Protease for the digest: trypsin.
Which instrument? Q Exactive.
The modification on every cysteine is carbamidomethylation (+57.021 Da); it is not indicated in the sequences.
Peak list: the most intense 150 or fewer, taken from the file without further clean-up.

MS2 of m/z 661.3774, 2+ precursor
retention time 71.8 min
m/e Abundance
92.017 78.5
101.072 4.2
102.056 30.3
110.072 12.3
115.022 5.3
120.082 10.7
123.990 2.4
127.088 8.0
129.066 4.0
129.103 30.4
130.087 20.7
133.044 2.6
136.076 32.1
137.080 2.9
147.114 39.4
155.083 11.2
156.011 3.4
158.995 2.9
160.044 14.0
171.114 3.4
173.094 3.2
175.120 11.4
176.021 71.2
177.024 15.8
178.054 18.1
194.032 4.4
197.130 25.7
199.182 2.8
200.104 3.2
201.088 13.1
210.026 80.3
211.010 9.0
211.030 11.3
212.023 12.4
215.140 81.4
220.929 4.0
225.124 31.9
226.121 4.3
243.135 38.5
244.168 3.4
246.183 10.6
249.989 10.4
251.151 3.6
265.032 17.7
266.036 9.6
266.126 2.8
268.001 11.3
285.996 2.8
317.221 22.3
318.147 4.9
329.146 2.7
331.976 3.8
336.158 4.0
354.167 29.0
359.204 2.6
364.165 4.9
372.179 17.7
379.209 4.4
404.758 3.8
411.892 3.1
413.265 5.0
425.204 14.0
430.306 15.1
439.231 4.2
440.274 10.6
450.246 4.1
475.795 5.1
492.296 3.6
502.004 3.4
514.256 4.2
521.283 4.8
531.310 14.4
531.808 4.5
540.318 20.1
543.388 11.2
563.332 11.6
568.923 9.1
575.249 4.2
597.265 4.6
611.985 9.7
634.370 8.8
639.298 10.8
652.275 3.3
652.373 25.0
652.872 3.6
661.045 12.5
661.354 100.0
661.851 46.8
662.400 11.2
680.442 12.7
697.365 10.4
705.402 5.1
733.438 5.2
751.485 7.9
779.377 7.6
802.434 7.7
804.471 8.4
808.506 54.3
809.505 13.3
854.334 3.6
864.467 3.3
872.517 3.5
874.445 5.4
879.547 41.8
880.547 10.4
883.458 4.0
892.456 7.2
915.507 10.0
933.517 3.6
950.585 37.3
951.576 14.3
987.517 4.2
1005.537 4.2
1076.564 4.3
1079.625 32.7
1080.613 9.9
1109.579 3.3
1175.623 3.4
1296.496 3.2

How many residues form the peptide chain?
Length: 13 residues.

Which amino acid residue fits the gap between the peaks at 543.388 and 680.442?
The spacing of 137.054 matches histidine (H), whose residue mass is 137.059.

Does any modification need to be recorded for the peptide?
None to report.

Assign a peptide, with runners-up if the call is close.
ELEAAGAHIIAVK (99%)

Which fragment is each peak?
ion	m/z
AG-CO internal	101.072
a1	102.056
imm. H	110.072
AG internal	129.066
y1-H2O	129.103
y1-NH3	130.087
y1	147.114
AV internal	171.114
EA-CO internal	173.094
AAG internal	200.104
EA internal	201.088
a2	215.140
b2-H2O	225.124
b2	243.135
y2	246.183
HI internal	251.151
GAH internal	266.126
y3	317.221
EAAG internal	329.146
b3-H2O	354.167
b3	372.179
GAHI internal	379.209
y8++	404.758
b4-H2O	425.204
y4	430.306
y9++	440.274
y10++	475.795
b5	514.256
y11-H2O++	531.310
y11-H2O++ M+1	531.808
y11++	540.318
y5	543.388
prec-H2O++	652.373
prec-H2O++ M+1	652.872
y6	680.442
y7	751.485
b8	779.377
y8	808.506
y8 M+1	809.505
a9	864.467
b9-H2O	874.445
y9	879.547
y9 M+1	880.547
b9	892.456
y10	950.585
b10-H2O	987.517
b10	1005.537
b11	1076.564
y11	1079.625

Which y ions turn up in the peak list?
y1, y2, y3, y4, y5, y6, y7, y8, y9, y10 and y11.

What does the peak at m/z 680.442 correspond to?
The m/z 680.442 peak is y6, meaning the last 6 residues (HIIAVK), charge 1+.